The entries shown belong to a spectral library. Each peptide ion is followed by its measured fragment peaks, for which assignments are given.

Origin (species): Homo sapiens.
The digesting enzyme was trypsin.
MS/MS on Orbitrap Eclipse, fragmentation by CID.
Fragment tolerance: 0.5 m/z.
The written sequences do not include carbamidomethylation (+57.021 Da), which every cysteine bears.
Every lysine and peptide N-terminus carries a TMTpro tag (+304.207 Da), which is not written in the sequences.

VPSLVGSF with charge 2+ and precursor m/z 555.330
BEGIN PEAKS
m/z:201.16, rel:0.073
m/z:215.15, rel:0.027
m/z:253.12, rel:0.041, ann:y2
m/z:292.16, rel:0.031, ann:y3-H2O
m/z:310.19, rel:0.114, ann:y3
m/z:391.24, rel:0.025, ann:y4-H2O
m/z:400.76, rel:0.104
m/z:404.32, rel:0.172, ann:b1
m/z:405.24, rel:0.023, ann:b1 M+1
m/z:409.24, rel:0.100, ann:y4
m/z:429.40, rel:0.271
m/z:442.28, rel:0.041
m/z:449.99, rel:0.200
m/z:451.24, rel:0.105
m/z:452.32, rel:0.029
m/z:458.78, rel:0.136
m/z:459.42, rel:0.028
m/z:462.52, rel:0.029
m/z:463.74, rel:0.080
m/z:464.44, rel:0.026
m/z:472.92, rel:1.000
m/z:473.88, rel:0.072
m/z:477.72, rel:0.033
m/z:484.16, rel:0.033
m/z:489.44, rel:0.030
m/z:490.51, rel:0.047
m/z:491.29, rel:0.024
m/z:497.57, rel:0.050
m/z:498.50, rel:0.160
m/z:502.62, rel:0.039
m/z:506.14, rel:0.234
m/z:507.04, rel:0.024
m/z:508.40, rel:0.028
m/z:509.34, rel:0.031
m/z:510.28, rel:0.025
m/z:511.24, rel:0.028
m/z:519.37, rel:0.100
m/z:522.30, rel:0.039, ann:y5
m/z:523.23, rel:0.033
m/z:527.31, rel:0.098
m/z:531.10, rel:0.052
m/z:532.42, rel:0.033
m/z:537.28, rel:0.609
m/z:538.26, rel:0.109
m/z:539.14, rel:0.042
m/z:540.58, rel:0.085
m/z:541.42, rel:0.098
m/z:546.41, rel:0.909, ann:precursor-H2O++
m/z:598.37, rel:0.061
m/z:599.42, rel:0.024
m/z:701.47, rel:0.161, ann:b4
m/z:702.48, rel:0.029, ann:b4 M+1
m/z:706.41, rel:0.162, ann:y7
m/z:707.36, rel:0.044, ann:y7 M+1
m/z:753.64, rel:0.082
m/z:754.45, rel:0.041
m/z:800.50, rel:0.367, ann:b5
m/z:801.55, rel:0.073, ann:b5 M+1
m/z:810.14, rel:0.052
m/z:810.98, rel:0.041
m/z:857.53, rel:0.114, ann:b6
m/z:898.56, rel:0.124
m/z:899.53, rel:0.100
m/z:1011.50, rel:0.123
END PEAKS
Confidence: very high

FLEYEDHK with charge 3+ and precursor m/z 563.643
BEGIN PEAKS
m/z:294.69, rel:0.133
m/z:342.33, rel:0.099
m/z:352.14, rel:0.095
m/z:359.73, rel:0.117
m/z:416.34, rel:0.085
m/z:450.29, rel:0.084
m/z:451.31, rel:1.000, ann:y1
m/z:452.34, rel:0.194
m/z:480.88, rel:0.205
m/z:498.20, rel:0.336, ann:y5++
m/z:499.00, rel:0.103
m/z:508.55, rel:0.083
m/z:517.37, rel:0.132
m/z:520.30, rel:0.086
m/z:526.54, rel:0.111
m/z:528.53, rel:0.113
m/z:532.52, rel:0.083
m/z:533.56, rel:0.124
m/z:534.48, rel:0.102
m/z:537.68, rel:0.135
m/z:541.77, rel:0.141
m/z:542.46, rel:0.133
m/z:543.46, rel:0.104
m/z:545.34, rel:0.153
m/z:546.35, rel:0.172
m/z:547.76, rel:0.720
m/z:548.44, rel:0.228
m/z:550.39, rel:0.130
m/z:551.40, rel:0.327, ann:b6++
m/z:552.06, rel:0.165
m/z:552.76, rel:0.083
m/z:554.58, rel:0.240
m/z:555.65, rel:0.107
m/z:557.57, rel:0.210
m/z:581.57, rel:0.143
m/z:587.03, rel:0.122
m/z:588.33, rel:0.104, ann:y2
m/z:604.27, rel:0.105
m/z:605.67, rel:0.114
m/z:610.53, rel:0.676
m/z:611.53, rel:0.133
m/z:613.53, rel:0.085
m/z:619.62, rel:0.569, ann:y7++
m/z:620.44, rel:0.162
m/z:628.60, rel:0.292
m/z:633.01, rel:0.198
m/z:664.16, rel:0.090
m/z:686.65, rel:0.117
m/z:694.50, rel:0.311, ann:b3
m/z:695.56, rel:0.131, ann:b3 M+1
m/z:697.76, rel:0.105
m/z:698.97, rel:0.091
m/z:718.51, rel:0.083
m/z:729.49, rel:0.095
m/z:730.51, rel:0.087
m/z:744.48, rel:0.089
m/z:749.60, rel:0.159
m/z:764.70, rel:0.213
m/z:765.68, rel:0.223
m/z:766.70, rel:0.325
m/z:767.62, rel:0.357
m/z:785.02, rel:0.126
m/z:858.47, rel:0.086
m/z:1101.56, rel:0.186, ann:b6
END PEAKS
Confidence: very high

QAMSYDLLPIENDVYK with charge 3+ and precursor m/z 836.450
BEGIN PEAKS
m/z:340.16, rel:0.042
m/z:451.26, rel:0.297, ann:y1
m/z:452.28, rel:0.051, ann:y1 M+1
m/z:500.88, rel:0.144, ann:b6++
m/z:557.46, rel:0.369, ann:b7++
m/z:569.26, rel:0.194
m/z:570.24, rel:0.047
m/z:596.55, rel:0.044
m/z:613.76, rel:0.275, ann:b8++
m/z:614.37, rel:0.908, ann:y2
m/z:615.39, rel:0.189, ann:y2 M+1
m/z:632.68, rel:0.075
m/z:635.34, rel:0.083, ann:b3
m/z:640.48, rel:0.069
m/z:641.50, rel:0.755, ann:y8++
m/z:642.39, rel:0.107
m/z:651.29, rel:0.050
m/z:662.19, rel:0.078
m/z:662.91, rel:0.048
m/z:668.34, rel:0.212
m/z:669.32, rel:0.065
m/z:697.89, rel:0.066, ann:y9++
m/z:713.46, rel:0.105, ann:y3
m/z:714.56, rel:0.047, ann:y3 M+1
m/z:719.06, rel:0.065, ann:b10++
m/z:721.15, rel:0.062
m/z:722.25, rel:0.043
m/z:737.44, rel:0.096
m/z:778.42, rel:0.054
m/z:781.42, rel:0.044
m/z:808.38, rel:0.045
m/z:813.62, rel:0.044
m/z:814.45, rel:0.082
m/z:815.41, rel:0.043
m/z:828.47, rel:0.039, ann:y4
m/z:885.41, rel:0.043, ann:b5
m/z:894.69, rel:0.075
m/z:898.08, rel:0.106, ann:b13++
m/z:899.02, rel:0.044
m/z:933.55, rel:0.050
m/z:938.79, rel:0.053
m/z:942.58, rel:0.091, ann:y5
m/z:943.64, rel:0.056, ann:y5 M+1
m/z:947.70, rel:0.419, ann:b14++
m/z:948.56, rel:0.094
m/z:964.92, rel:0.068
m/z:992.68, rel:0.092
m/z:993.54, rel:0.045
m/z:1000.48, rel:0.158, ann:b6
m/z:1001.45, rel:0.073, ann:b6 M+1
m/z:1028.94, rel:0.157, ann:b15++ or y15-H2O++
m/z:1029.68, rel:0.137
m/z:1042.50, rel:0.042
m/z:1071.52, rel:0.065, ann:y6
m/z:1113.56, rel:0.152, ann:b7
m/z:1114.54, rel:0.087, ann:b7 M+1
m/z:1225.89, rel:0.069
m/z:1226.65, rel:1.000, ann:b8
m/z:1227.62, rel:0.492, ann:b8 M+1
m/z:1228.64, rel:0.114
m/z:1281.75, rel:0.386, ann:y8
m/z:1282.72, rel:0.192, ann:y8 M+1
m/z:1283.59, rel:0.044
m/z:1436.78, rel:0.054, ann:b10
END PEAKS
Confidence: very high